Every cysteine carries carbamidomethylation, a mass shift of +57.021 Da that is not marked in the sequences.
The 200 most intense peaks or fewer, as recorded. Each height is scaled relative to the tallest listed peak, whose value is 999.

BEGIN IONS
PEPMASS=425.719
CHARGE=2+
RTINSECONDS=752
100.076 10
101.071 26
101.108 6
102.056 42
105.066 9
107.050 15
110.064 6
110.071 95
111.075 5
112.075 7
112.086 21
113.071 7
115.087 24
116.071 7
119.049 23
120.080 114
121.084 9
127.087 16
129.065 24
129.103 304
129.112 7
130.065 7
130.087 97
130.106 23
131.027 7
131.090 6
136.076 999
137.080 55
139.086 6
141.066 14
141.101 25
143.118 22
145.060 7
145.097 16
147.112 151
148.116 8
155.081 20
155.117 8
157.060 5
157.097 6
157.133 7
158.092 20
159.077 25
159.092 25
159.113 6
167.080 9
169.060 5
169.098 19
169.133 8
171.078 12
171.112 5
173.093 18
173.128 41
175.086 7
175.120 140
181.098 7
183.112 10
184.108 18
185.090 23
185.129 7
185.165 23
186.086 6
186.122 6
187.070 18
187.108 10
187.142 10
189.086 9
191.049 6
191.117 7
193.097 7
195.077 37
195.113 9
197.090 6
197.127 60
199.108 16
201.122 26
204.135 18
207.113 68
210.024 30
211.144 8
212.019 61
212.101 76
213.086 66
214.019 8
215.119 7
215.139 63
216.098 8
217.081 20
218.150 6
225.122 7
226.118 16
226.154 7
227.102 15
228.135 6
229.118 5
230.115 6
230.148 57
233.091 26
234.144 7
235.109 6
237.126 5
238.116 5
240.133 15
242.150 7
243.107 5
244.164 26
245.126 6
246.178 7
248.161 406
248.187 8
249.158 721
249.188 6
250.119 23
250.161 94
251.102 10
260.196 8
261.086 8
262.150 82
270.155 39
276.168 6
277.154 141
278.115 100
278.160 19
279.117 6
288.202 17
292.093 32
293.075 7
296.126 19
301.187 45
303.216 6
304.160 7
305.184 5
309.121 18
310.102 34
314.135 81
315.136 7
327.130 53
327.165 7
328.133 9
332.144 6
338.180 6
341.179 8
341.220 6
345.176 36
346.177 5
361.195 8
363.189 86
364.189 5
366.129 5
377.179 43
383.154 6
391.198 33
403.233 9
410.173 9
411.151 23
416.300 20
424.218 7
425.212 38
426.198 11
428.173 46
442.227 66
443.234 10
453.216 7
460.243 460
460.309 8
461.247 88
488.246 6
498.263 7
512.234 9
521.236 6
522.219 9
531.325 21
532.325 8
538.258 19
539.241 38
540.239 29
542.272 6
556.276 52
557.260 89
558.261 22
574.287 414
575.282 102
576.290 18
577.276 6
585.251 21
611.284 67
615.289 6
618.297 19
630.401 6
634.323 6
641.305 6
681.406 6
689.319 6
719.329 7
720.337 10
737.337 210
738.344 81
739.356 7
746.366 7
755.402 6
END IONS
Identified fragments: 147.112 is y1, 248.161 is y2, 363.189 is y3, 460.243 is y4, 574.287 is y5, 737.337 is y6, 277.154 is b2, 391.198 is b3, 488.246 is b4, 129.103 is y1-H2O, 130.087 is y1-NH3, 230.148 is y2-H2O, 345.176 is y3-H2O, 442.227 is y4-H2O, 556.276 is y5-H2O, 557.260 is y5-NH3, 719.329 is y6-H2O, 249.158 is a2, 184.108 is int NP-CO, 185.090 is int PD-CO, 189.086 is int DT-CO, 212.101 is int NP, 213.086 is int PD, 217.081 is int DT, 250.119 is int YN-CO, 278.115 is int YN, 296.126 is int PDT-H2O, 314.135 is int PDT, 327.130 is int NPD, 101.108 is immonium K, 136.076 is immonium Y, 131.090 is y1-NH3 iso1, 137.080 is immonium Y iso1, 148.116 is y1 iso1, 250.161 is a2 iso1, 278.160 is b2 iso1, 279.117 is int YN iso1, 315.136 is int PDT iso1, 328.133 is int NPD iso1, 346.177 is y3-H2O iso1, 364.189 is y3 iso1, 443.234 is y4-H2O iso1, 461.247 is y4 iso1, 558.261 is y5-NH3 iso1, 738.344 is y6 iso1
Putative peptide: LYNPDTK, confident, 99%
Elemental formula: C38H59N9O13; Matched intensity: 65%; Cleavages seen: 6 of 6; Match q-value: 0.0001; Measured neutral mass: 849.423 Da; Residues whose order the peaks leave open: none

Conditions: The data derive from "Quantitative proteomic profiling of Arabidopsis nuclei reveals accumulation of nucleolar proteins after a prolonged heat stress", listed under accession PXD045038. This one is from Arabidopsis thaliana. The study asks how heat stress changes the nuclear proteome of Arabidopsis seedlings. Nuclei were isolated from 15-day-old Col-0 seedlings at 22 °C, after 37 °C for 4 h or 24 h, and after 24 h recovery at 22 °C, with three biological replicates each, and analysed by label-free quantification. The sample: strain: Col-0; material: seedling nuclei; time: 15-day-old seedlings; medium: MS medium with 1% sucrose; extract: nuclear protein extract. The proteins were cleaved with trypsin. These spectra were measured on Q Exactive Plus.